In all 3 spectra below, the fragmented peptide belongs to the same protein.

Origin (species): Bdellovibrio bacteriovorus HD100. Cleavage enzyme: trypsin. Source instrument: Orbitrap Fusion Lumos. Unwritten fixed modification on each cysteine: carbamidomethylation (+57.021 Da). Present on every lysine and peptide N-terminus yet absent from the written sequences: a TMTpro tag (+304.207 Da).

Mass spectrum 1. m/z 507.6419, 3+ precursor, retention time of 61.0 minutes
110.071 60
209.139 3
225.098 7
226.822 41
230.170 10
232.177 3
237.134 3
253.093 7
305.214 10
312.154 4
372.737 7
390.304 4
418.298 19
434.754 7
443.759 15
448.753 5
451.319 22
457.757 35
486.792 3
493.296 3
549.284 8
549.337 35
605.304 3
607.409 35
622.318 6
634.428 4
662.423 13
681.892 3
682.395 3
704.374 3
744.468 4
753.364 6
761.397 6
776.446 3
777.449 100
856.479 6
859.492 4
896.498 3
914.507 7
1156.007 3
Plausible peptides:
* LMIDHVGK [high]
Fragment ions:
110.071 imm. H
209.139 internal HV-28
225.098 internal DH-28
237.134 internal HV
253.093 internal DH
305.214 cleaved tag
372.737 y4(2+)
390.304 a1
418.298 b1
448.753 b5-18(2+)
451.319 y1
457.757 b5(2+)
486.792 y6(2+)
549.337 b2
607.409 y3
634.428 a3
662.423 b3
744.468 y4
777.449 b4
859.492 y5
896.498 b5-18
914.507 b5

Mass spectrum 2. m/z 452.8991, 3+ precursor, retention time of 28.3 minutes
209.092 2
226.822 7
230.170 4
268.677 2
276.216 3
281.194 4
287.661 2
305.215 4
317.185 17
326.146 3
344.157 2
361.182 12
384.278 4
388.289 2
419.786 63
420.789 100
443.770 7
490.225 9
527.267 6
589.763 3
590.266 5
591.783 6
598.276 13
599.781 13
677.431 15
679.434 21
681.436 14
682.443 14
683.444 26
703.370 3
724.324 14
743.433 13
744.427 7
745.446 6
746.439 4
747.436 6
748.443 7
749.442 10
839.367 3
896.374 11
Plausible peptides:
* RGDSFEGER [high]
Fragment ions:
305.215 cleaved tag
317.185 b3(2+)
344.157 y3-17
361.182 y3
490.225 y4
527.267 b7(2+)
591.783 b8(2+)
703.370 b4-17
724.324 y6
896.374 y8

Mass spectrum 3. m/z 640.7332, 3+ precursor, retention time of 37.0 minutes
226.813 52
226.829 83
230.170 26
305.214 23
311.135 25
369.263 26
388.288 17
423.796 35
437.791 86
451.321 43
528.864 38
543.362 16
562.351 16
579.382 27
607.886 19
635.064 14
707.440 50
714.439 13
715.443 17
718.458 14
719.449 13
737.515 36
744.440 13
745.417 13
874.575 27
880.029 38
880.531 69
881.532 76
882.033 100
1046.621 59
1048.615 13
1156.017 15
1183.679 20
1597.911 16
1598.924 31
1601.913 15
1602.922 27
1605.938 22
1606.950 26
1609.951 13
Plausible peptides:
* KHPIEGAQK [high]
Fragment ions:
305.214 cleaved tag
369.263 b1(2+)
437.791 b2(2+)
451.321 y1
562.351 y2-17
579.382 y2
635.064 parent-17(3+)
707.440 y4
737.515 b1
874.575 b2
1046.621 y7
1183.679 y8

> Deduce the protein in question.
HD-GYP domain-containing protein (Bd1817, Q6MM30).

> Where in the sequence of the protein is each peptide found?
RGDSFEGER (35-43), KHPIEGAQK (211-219), LMIDHVGK (285-292).

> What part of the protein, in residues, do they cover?
They account for 26 of the protein's 308 residues (8%).